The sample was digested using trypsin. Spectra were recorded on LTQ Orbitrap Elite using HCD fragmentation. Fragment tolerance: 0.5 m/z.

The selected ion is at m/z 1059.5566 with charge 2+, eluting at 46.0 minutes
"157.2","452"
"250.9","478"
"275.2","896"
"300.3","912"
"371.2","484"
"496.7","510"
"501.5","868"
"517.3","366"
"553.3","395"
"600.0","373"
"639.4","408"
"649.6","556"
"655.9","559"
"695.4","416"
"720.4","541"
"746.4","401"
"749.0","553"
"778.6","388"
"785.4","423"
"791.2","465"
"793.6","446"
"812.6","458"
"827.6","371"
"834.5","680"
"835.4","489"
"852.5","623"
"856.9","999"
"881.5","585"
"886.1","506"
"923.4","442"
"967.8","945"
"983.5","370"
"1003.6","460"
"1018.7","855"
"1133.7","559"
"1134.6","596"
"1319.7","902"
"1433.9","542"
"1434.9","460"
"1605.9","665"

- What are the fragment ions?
  y2	275.2
y4	501.5
y7	834.5
y9	1018.7
y10	1133.7
y12	1319.7
y13	1433.9
y15	1605.9
y18(2+)	967.8
b3	300.3
b6-NH3	553.3
a2	157.2
y13 isotope	1434.9

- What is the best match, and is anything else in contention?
  LADVNGDNSVDAIDFALIKK
Est. probability: 0.99

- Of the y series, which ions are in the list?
  y2, y4, y7, y9, y10, y12, y13, y15 and y18.